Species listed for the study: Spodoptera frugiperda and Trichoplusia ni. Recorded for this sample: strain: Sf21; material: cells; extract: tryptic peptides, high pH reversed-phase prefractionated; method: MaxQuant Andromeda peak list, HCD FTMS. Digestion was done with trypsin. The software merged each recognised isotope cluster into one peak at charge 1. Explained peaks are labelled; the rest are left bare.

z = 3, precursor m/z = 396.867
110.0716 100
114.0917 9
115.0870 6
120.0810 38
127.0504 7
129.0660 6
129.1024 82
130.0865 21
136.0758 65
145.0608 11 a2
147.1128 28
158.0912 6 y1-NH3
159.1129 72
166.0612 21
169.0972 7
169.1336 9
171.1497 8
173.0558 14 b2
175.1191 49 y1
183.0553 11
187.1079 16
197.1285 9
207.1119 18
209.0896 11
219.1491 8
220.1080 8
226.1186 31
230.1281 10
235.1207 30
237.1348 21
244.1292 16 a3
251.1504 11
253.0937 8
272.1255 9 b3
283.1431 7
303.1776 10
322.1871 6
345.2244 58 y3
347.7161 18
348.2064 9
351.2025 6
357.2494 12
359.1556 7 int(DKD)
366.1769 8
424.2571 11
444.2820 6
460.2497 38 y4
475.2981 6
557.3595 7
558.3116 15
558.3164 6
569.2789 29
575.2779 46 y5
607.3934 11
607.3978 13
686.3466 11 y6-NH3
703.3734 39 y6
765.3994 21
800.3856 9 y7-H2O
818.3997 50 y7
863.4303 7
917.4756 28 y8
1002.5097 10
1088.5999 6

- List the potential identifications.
  DGVVDKDN(+0.98)GIR (prob. 99%)

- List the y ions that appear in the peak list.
  y1, y3, y4, y5, y6, y7 and y8.

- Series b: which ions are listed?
  b2 and b3.

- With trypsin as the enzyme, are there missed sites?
  Yes, 1: after K6.